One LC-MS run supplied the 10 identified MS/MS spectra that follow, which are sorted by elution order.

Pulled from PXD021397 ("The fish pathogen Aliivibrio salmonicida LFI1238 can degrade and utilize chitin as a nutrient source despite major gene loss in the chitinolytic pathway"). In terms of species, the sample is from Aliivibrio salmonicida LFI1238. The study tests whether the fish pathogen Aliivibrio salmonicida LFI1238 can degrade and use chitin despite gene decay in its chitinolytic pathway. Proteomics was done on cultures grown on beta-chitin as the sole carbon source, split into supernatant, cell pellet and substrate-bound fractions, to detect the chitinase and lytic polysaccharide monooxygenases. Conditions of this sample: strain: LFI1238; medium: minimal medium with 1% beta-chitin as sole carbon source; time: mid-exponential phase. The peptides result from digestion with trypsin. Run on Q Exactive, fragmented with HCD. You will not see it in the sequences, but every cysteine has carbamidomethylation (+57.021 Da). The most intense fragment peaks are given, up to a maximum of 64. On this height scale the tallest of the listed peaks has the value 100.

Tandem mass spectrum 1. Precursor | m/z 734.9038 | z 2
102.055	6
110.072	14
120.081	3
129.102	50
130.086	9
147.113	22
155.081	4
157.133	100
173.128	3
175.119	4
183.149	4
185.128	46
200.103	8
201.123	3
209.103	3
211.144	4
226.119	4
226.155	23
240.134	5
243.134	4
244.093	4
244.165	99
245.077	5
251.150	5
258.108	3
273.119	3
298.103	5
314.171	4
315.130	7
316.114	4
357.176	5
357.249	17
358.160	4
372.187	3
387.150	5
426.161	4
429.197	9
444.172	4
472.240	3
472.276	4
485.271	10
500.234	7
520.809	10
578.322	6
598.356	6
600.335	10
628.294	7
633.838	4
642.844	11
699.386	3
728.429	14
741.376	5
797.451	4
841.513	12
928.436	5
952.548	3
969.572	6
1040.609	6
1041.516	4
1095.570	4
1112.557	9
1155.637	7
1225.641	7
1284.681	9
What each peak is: 157.133 = a2; 244.165 = y2; 129.102 = y1-H2O; 185.128 = b2; 226.155 = y2-H2O; 147.113 = y1; 357.249 = y3; 728.429 = y6; 841.513 = y7; 642.844 = y11++; 485.271 = internal-LKQD; 520.809 = y9++; 600.335 = y5; 1112.557 = b10; 130.086 = y1-NH3; 429.197 = b4; 1284.681 = y11; 200.103 = internal-AQ; 1155.637 = y10; 1225.641 = b11; 628.294 = b6; 315.130 = internal-DAQ; 500.234 = b5; 578.322 = y10++; 102.055 = imm(E); 969.572 = y8; 1040.609 = y9; 298.103 = internal-EDA-H2O; 357.176 = internal-QDL; 741.376 = b7; 245.077 = internal-ED; 633.838 = y11-H2O++; 316.114 = internal-EDA; 314.171 = b3; 472.276 = y4; 444.172 = internal-EDAQ; 358.160 = internal-IED; 183.149 = internal-LP-CO; 243.134 = internal-IE; 244.093 = internal-QD; 211.144 = internal-LP; 952.548 = y8-NH3; 699.386 = y12++; 372.187 = internal-KQD; 472.240 = a5
Possible peptides:
  AIEDAQLKQDLPK (99%)
Theoretical neutral mass: 1467.7933 Da

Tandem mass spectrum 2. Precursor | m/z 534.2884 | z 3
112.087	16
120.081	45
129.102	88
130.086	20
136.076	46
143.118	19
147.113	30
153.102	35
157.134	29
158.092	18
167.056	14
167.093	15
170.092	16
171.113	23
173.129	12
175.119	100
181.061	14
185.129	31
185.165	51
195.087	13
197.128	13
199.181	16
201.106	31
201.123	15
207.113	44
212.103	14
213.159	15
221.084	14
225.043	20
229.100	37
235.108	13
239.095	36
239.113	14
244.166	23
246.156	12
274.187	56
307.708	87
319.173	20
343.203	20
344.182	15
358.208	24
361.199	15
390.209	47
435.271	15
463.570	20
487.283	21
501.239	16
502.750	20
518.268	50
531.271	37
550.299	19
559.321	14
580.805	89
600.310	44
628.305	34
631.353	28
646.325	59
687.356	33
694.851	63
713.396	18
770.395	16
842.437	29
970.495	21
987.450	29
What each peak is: 175.119 = y1; 518.268 = y5; 390.209 = y4; 600.310 = b5; 842.437 = b7; 631.353 = y6; 970.495 = b8; 319.173 = y3; 713.396 = b6; 158.092 = y1-NH3; 112.087 = imm(R-NH3); 501.239 = y5-NH3; 201.123 = b2; 173.129 = a2
Possible peptides:
  LSRQDLEQLQAGSR (90%)
Theoretical neutral mass: 1599.8329 Da

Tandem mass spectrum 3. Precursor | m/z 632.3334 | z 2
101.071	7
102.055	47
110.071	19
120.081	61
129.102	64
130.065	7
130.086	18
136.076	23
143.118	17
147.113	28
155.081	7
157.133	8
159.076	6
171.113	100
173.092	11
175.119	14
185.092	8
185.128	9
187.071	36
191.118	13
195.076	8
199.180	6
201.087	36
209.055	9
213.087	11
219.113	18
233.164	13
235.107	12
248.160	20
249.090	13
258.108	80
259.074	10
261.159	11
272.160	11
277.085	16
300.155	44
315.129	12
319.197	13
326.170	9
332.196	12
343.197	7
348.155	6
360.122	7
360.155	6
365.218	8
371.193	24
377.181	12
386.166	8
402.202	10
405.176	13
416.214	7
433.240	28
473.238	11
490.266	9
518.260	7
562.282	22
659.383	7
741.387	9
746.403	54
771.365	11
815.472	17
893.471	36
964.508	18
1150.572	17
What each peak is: 171.113 = b2; 258.108 = internal-GEA; 129.102 = y1-H2O; 120.081 = imm(F); 746.403 = y7; 102.055 = imm(E); 300.155 = b3; 201.087 = internal-EA; 187.071 = internal-GE; 893.471 = y8; 147.113 = y1; 433.240 = y4; 371.193 = b4; 562.282 = y5; 248.160 = y2; 130.086 = y1-NH3; 219.113 = internal-AF; 964.508 = y9; 143.118 = a2; 1150.572 = y11; 319.197 = y3; 233.164 = internal-FL-CO; 405.176 = internal-GEAF; 191.118 = internal-AF-CO; 315.129 = internal-AEN; 332.196 = internal-AFL; 272.160 = a3; 173.092 = internal-AT; 261.159 = internal-FL; 490.266 = a5; 185.128 = internal-LA; 157.133 = internal-LA-CO; 386.166 = internal-AENA; 343.197 = a4; 155.081 = internal-AT-H2O; 416.214 = y4-NH3; 518.260 = b5; 348.155 = internal-EAF; 159.076 = internal-GE-CO
Possible peptides:
  IGEAFLAENATK (99%)
Theoretical neutral mass: 1262.6507 Da

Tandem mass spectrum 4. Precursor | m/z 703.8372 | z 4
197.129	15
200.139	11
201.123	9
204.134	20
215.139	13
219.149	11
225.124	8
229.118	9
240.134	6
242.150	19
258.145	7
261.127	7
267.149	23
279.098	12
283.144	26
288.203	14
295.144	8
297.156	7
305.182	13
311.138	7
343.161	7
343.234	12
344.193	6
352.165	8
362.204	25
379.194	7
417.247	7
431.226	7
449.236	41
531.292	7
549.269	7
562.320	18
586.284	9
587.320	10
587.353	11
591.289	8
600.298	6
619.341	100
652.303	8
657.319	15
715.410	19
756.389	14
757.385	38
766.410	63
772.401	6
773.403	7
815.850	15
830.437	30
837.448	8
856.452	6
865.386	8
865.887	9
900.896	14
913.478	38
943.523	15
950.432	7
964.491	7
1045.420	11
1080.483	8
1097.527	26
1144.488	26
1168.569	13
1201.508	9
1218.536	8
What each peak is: 619.341 = y7; 766.410 = y8; 449.236 = y5; 913.478 = y9; 1144.488 = b11; 362.204 = y4; 267.149 = internal-FF-CO; 204.134 = y2; 242.150 = b3; 562.320 = y6; 815.850 = b16++; 900.896 = b18++; 305.182 = y3; 1045.420 = b10; 865.887 = b17++ iso1; 201.123 = internal-LS; 1201.508 = b12; 1080.483 = b11-CH4SO; 225.124 = y5++; 295.144 = internal-FF; 352.165 = internal-FFG; 865.386 = b17++; 950.432 = b19++; 258.145 = internal-KE; 431.226 = y5-H2O; 417.247 = internal-VAVF; 343.161 = internal-GDVA; 344.193 = y4-H2O; 240.134 = internal-KE-H2O
Possible peptides:
  GIASM[Oxidation]HCSANVGKEGDVAVFFGLSGTGK (90%)
Theoretical neutral mass: 2811.3320 Da

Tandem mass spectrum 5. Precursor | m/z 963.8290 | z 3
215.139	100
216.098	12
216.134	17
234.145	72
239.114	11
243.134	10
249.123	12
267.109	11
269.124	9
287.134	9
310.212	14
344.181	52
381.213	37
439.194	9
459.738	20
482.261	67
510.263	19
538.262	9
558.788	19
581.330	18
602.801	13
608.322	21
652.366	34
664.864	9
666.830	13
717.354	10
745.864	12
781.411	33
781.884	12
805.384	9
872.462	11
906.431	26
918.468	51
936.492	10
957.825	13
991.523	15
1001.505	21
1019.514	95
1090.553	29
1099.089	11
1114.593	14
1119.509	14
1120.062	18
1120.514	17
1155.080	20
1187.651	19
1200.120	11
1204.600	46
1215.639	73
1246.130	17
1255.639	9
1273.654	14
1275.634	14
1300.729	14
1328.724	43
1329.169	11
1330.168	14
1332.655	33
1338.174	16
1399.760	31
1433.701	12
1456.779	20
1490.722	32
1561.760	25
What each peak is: 215.139 = b2; 1019.514 = b9; 1215.639 = b11; 234.145 = y2; 482.261 = y4; 344.181 = b3; 918.468 = y8; 1204.600 = y11; 1328.724 = b12; 381.213 = y3; 652.366 = y6; 781.411 = y7; 1332.655 = y13; 1490.722 = y15; 1399.760 = b13; 1090.553 = y10; 906.431 = b8; 1561.760 = y16; 1001.505 = b9-H2O; 608.322 = b11++; 1456.779 = b14; 459.738 = y8++; 1155.080 = b23++; 558.788 = b10++; 510.263 = b9++; 581.330 = y5; 1246.130 = b25-H2O++; 216.134 = y2-H2O; 1338.174 = y26++; 991.523 = a9; 1300.729 = a12; 1275.634 = y12; 310.212 = internal-IPV; 1273.654 = y25++; 602.801 = y11++; 957.825 = prec-H2O+++; 666.830 = y13++; 216.098 = internal-GTG; 745.864 = y15++; 1433.701 = y14; 249.123 = internal-TF; 1200.120 = y24++; 1329.169 = y26-H2O++; 1099.089 = y22++; 267.109 = internal-HE; 239.114 = internal-TH; 717.354 = y14++; 243.134 = internal-LE; 439.194 = internal-ATHE; 269.124 = internal-NAT-H2O; 287.134 = internal-NAT; 664.864 = b12++
Possible peptides:
  TLEFSDGRIPVIAGTGANATHEAVTFSK (99%)
Theoretical neutral mass: 2888.4668 Da

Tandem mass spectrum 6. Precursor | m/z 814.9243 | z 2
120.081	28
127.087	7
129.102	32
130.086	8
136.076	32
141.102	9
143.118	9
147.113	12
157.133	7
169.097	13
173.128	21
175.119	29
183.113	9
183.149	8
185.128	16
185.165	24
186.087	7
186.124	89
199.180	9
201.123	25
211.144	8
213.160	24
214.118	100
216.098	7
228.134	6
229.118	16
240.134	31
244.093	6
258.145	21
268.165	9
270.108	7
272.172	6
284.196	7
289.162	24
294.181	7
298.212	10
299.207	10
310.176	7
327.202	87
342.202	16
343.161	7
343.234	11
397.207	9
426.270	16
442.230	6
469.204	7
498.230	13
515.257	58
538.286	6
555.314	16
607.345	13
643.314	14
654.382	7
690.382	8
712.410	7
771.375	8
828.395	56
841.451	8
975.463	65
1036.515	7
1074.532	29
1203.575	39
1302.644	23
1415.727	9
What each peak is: 214.118 = b2; 186.124 = a2; 327.202 = b3; 975.463 = y8; 515.257 = y4; 828.395 = y7; 1203.575 = y10; 1074.532 = y9; 175.119 = y1; 120.081 = imm(F); 201.123 = internal-VE-CO; 289.162 = y2; 213.160 = internal-VL; 185.165 = internal-VL-CO; 1302.644 = y11; 426.270 = b4; 555.314 = b5; 229.118 = internal-VE; 342.202 = internal-LVE; 643.314 = y5; 498.230 = y4-NH3; 299.207 = a3; 1415.727 = y12; 771.375 = y6; 841.451 = b8-NH3; 216.098 = internal-EN-CO; 186.087 = internal-GQ; 469.204 = internal-QPEN; 310.176 = b3-NH3; 654.382 = b6; 244.093 = internal-EN; 538.286 = b5-NH3
Possible peptides:
  NVLVEVFGQQPENR (99%)
Theoretical neutral mass: 1627.8318 Da

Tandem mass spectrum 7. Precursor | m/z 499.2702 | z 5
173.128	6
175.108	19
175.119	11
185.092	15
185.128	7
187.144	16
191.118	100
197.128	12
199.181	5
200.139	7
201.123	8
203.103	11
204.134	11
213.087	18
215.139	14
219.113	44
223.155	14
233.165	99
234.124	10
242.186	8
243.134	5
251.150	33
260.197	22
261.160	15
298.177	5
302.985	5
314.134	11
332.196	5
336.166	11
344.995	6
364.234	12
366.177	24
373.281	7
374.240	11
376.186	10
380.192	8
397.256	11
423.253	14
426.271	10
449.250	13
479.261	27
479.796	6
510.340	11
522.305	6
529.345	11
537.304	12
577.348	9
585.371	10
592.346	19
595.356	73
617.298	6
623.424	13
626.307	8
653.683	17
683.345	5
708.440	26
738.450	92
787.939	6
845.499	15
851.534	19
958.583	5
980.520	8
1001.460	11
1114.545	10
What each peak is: 191.118 = a2; 595.356 = y5; 219.113 = b2; 708.440 = y6; 260.197 = y2; 592.346 = y10-NH3++; 653.683 = y17+++; 845.499 = y7; 423.253 = y7++; 449.250 = internal-HLPT; 364.234 = internal-IHL; 336.166 = internal-PTH; 397.256 = y3; 314.134 = internal-TPD; 577.348 = y5-H2O; 380.192 = internal-EIH; 242.186 = y2-H2O; 479.796 = y8++; 787.939 = y13++; 958.583 = y8; 332.196 = b3
Possible peptides:
  AFLTTPDTAKDMLEIHLPTHLK (90%)
Theoretical neutral mass: 2491.3145 Da

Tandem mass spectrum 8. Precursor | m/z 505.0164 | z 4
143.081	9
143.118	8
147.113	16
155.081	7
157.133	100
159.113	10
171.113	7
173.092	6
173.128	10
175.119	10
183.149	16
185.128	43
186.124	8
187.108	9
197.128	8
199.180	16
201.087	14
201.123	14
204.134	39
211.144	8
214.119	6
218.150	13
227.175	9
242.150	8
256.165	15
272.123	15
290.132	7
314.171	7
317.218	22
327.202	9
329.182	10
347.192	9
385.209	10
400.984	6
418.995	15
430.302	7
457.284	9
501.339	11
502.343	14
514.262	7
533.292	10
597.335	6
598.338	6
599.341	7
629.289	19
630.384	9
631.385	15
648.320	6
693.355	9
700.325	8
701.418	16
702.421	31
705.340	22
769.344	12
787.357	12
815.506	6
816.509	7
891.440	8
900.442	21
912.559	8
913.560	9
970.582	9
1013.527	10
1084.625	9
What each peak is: 705.340 = y7; 900.442 = b8; 629.289 = b5; 147.113 = y1; 272.123 = internal-VGD; 201.123 = y2-NH3; 218.150 = y2; 787.357 = b7; 769.344 = b7-H2O; 533.292 = y5; 329.182 = y3-H2O; 1013.527 = b9; 347.192 = y3; 700.325 = b6; 891.440 = y9; 514.262 = b4; 648.320 = y6
Possible peptides:
  DRIEDASLILSVGDSVEAK (99%)
Theoretical neutral mass: 2016.0375 Da

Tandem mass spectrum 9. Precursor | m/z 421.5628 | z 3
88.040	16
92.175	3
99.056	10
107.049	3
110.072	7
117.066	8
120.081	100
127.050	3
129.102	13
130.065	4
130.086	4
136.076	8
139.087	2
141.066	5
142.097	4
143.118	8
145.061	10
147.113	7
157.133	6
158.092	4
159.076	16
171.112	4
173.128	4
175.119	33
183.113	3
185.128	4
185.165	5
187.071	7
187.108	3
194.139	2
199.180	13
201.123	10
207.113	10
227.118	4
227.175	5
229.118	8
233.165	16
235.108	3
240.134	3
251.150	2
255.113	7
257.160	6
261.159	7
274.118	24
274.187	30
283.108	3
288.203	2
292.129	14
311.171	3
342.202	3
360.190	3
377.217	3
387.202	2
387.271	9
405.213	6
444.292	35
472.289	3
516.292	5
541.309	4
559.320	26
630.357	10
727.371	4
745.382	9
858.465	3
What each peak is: 120.081 = imm(F); 444.292 = y4; 175.119 = y1; 274.187 = y2; 559.320 = y5; 274.118 = b3-H2O; 88.040 = imm(D); 159.076 = internal-DA-CO; 233.165 = internal-FL-CO; 292.129 = b3; 199.180 = internal-LI-CO; 145.061 = b2; 630.357 = y6; 207.113 = internal-SF-CO; 201.123 = internal-ID-CO; 745.382 = y7; 387.271 = y3; 143.118 = internal-GL-CO; 117.066 = a2; 229.118 = internal-ID; 187.071 = internal-DA; 261.159 = internal-FL; 257.160 = y2-NH3; 405.213 = b4; 227.175 = internal-LI; 171.112 = internal-GL; 158.092 = y1-NH3; 727.371 = y7-H2O; 541.309 = y5-H2O; 377.217 = a4; 858.465 = y8; 127.050 = b2-H2O; 235.108 = internal-SF; 342.202 = internal-LID; 194.139 = y3++; 387.202 = b4-H2O
Possible peptides:
  GSFLIDADGLVR (99%)
Theoretical neutral mass: 1261.6667 Da

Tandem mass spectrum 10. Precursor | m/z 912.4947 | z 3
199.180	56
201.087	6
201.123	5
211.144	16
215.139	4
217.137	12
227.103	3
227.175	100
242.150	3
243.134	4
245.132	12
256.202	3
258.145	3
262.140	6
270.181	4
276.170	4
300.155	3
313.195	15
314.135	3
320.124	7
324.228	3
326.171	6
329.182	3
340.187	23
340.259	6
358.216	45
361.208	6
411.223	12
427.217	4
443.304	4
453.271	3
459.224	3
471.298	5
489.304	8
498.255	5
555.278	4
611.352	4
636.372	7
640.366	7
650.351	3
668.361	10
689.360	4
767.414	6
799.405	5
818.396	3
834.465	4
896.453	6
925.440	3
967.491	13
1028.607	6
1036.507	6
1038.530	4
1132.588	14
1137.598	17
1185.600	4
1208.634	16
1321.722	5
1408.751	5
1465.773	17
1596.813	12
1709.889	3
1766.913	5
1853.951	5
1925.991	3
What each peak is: 227.175 = b2; 199.180 = a2; 358.216 = b3; 340.187 = internal-PLE; 1137.598 = y10; 1465.773 = y14; 211.144 = internal-LP; 1208.634 = y11; 1132.588 = y22++; 967.491 = y8; 411.223 = internal-PLEA; 217.137 = internal-IM-CO; 1596.813 = y15; 245.132 = internal-IM; 489.304 = y4; 636.372 = y5; 767.414 = y6; 361.208 = y3; 201.087 = internal-EA; 262.140 = y2; 896.453 = y7; 1321.722 = y12; 471.298 = b4; 201.123 = internal-SI; 498.255 = internal-PLEAS; 1766.913 = y17; 1408.751 = y13; 1853.951 = y18; 243.134 = internal-LE; 555.278 = internal-PLEASG; 276.170 = internal-FK; 443.304 = a4; 215.139 = internal-LE-CO; 453.271 = internal-LPLE; 329.182 = internal-ASGL; 324.228 = internal-LPL; 242.150 = internal-IAG; 258.145 = internal-SGL; 1709.889 = y16
Possible peptides:
  IIMLPLEASGLMGSIAGIAEMFKVDK as its M+1 isotope (90%)
Theoretical neutral mass: 2733.4519 Da